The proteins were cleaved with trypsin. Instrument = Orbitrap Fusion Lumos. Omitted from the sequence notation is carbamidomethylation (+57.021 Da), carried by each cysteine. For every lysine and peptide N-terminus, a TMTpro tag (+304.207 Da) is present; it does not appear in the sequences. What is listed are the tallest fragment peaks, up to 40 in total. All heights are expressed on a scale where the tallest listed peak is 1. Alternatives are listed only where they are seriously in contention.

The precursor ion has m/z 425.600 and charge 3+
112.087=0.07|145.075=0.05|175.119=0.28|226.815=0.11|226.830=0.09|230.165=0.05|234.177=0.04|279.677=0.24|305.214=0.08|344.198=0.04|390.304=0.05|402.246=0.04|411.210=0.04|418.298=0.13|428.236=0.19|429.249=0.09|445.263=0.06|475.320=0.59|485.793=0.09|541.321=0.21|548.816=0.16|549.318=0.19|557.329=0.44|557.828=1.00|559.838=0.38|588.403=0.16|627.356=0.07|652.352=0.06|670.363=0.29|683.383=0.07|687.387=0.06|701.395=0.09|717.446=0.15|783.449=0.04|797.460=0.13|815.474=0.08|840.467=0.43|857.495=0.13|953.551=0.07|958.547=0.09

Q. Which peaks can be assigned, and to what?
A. 175.119 -> y1; 445.263 -> y3; 279.677 -> y4++; 687.387 -> y5; 344.198 -> y5++; 857.495 -> y7; 429.249 -> y7++; 418.298 -> b1; 475.320 -> b2; 588.403 -> b3; 717.446 -> b4; 428.236 -> y3-NH3; 541.321 -> y4-NH3; 670.363 -> y5-NH3; 783.449 -> y6-NH3; 840.467 -> y7-NH3; 390.304 -> a1; 112.087 -> immonium R-NH3; 305.214 -> cleaved tag

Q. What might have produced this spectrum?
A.
  LGIEINRR (confidence 0.99)

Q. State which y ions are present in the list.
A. y1, y3, y4, y5 and y7.

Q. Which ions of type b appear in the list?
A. b1, b2, b3 and b4.

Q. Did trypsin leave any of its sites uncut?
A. Yes; the enzyme missed 1, after R7.